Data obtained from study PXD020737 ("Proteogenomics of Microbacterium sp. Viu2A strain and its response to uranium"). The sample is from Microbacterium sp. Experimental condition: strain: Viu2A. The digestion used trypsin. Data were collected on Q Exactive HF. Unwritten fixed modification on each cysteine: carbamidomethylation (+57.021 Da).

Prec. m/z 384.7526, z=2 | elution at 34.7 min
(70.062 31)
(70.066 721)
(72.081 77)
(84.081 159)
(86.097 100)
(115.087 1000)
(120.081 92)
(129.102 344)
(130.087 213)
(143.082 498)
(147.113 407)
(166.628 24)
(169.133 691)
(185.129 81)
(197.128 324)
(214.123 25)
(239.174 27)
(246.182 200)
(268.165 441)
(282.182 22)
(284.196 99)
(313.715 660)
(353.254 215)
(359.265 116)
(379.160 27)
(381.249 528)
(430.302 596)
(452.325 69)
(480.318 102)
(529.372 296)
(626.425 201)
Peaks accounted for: y1 = 147.11, y2 = 246.18, y3 = 359.27, y4 = 430.30, y5 = 529.37, y6 = 626.43, y6^2 = 313.72, b2 = 143.08, y1-H2O = 129.10, y1-NH3 = 130.09, a2 = 115.09, int. PV-CO = 169.13, int. AL = 185.13, int. PV = 197.13, int. APV = 268.17, int. VAL = 284.20, int. PVAL = 381.25, int. PVALV = 480.32, P immonium = 70.07, V immonium = 72.08, K-NH3 immonium = 84.08, L/I immonium = 86.10
Sequence: AAPVALVK
Confidence in the match: confident
Chemical formula: C36H65N9O9
Theoretical neutral mass: 767.4905 Da
Mass error: +0.2 ppm
Matched intensity: 94%
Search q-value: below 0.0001
Protein match: 50S ribosomal protein L32 (rpmF, A0ACD4B1I9)
Location: 24-31
Neutral mass: 767.491 Da
Order not fixed by the main ion series: none